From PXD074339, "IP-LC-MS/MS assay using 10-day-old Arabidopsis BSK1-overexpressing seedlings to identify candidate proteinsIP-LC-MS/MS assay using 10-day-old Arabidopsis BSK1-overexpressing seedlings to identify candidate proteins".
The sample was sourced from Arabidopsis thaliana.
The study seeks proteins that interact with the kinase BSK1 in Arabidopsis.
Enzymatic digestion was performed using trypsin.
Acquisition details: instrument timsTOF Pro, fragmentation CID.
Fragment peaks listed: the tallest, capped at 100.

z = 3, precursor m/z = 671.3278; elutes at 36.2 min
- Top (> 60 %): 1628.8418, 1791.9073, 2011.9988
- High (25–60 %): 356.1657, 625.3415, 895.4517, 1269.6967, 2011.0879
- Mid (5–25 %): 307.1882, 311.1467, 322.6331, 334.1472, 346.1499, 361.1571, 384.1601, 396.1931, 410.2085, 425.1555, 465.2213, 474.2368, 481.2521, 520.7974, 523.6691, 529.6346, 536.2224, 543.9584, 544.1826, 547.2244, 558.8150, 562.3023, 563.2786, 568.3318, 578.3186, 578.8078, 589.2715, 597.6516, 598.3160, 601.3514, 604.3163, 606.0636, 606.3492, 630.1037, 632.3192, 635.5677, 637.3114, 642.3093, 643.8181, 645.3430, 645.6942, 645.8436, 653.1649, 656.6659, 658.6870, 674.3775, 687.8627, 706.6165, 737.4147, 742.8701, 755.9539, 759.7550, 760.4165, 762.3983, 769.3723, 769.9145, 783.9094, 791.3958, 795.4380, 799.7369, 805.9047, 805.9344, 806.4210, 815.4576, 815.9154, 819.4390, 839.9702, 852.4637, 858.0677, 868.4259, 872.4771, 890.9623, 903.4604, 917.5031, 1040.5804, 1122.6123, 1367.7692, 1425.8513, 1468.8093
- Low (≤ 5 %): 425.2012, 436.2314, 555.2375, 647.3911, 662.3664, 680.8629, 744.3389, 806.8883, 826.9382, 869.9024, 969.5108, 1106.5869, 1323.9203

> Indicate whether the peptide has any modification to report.
Yes. Modification entry: carbamidomethylation on the N-terminus and carbamidomethylation on C3.

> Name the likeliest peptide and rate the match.
[Carbamidomethyl]-YYC[Carbamidomethyl]TVIDAPGHRDFIK
P(correct): 0.85
Other possibilities: none of these, 0.15

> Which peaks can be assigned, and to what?
y6 815.4576, y7 872.4771, y8 969.5108, y9 1040.5804, y9++ 520.7974, y12 1367.7692, y13 1468.8093, y14 1628.8418, y15 1791.9073, b2 384.1601, b3 544.1826, y14-H2O++ 805.9047, y14-NH3++ 806.4210, a2 356.1657, parent 2011.9988, int C[Carbamidomethyl]TV 361.1571, int YC[Carbamidomethyl]T 425.1555, int PGHRD 563.2786

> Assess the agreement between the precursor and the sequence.
The calculated m/z is 671.3280, so the error is -0.3 ppm.

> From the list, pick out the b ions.
b2 and b3.